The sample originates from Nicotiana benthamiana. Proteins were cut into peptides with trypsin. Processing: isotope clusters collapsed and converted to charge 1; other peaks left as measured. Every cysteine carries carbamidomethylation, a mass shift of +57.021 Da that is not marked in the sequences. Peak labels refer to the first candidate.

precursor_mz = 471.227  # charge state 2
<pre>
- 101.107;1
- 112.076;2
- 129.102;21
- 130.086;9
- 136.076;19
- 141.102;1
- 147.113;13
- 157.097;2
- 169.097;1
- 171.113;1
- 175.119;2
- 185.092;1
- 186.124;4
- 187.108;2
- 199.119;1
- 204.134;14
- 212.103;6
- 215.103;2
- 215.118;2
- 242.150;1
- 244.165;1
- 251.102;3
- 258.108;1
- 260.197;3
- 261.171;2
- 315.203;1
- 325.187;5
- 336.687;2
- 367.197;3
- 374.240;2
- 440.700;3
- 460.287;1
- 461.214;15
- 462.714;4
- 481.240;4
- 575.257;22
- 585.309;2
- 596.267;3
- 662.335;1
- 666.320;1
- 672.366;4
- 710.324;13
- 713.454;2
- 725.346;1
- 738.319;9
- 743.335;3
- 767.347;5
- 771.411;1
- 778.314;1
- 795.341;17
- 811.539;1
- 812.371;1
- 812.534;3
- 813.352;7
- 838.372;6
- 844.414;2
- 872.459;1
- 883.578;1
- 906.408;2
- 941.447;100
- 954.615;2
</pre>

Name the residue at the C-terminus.
Lysine, written K.

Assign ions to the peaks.
K immonium: 101.11
y1-18: 129.10
y1-17: 130.09
Y immonium: 136.08
y1: 147.11
y2-18: 186.12
y2-17: 187.11
b1: 199.12
y2: 204.13
y3: 367.20
b3: 461.21
parent-17(2+): 462.71
y4: 481.24
b4: 575.26
y5: 596.27
a5: 710.32
b5: 738.32
y6: 743.34
a6: 767.35
b6-17: 778.31
b6: 795.34
parent: 941.45

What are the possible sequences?
(ac)-RFDNYGK
Confidence: probable

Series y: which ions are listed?
y1, y2, y3, y4, y5 and y6.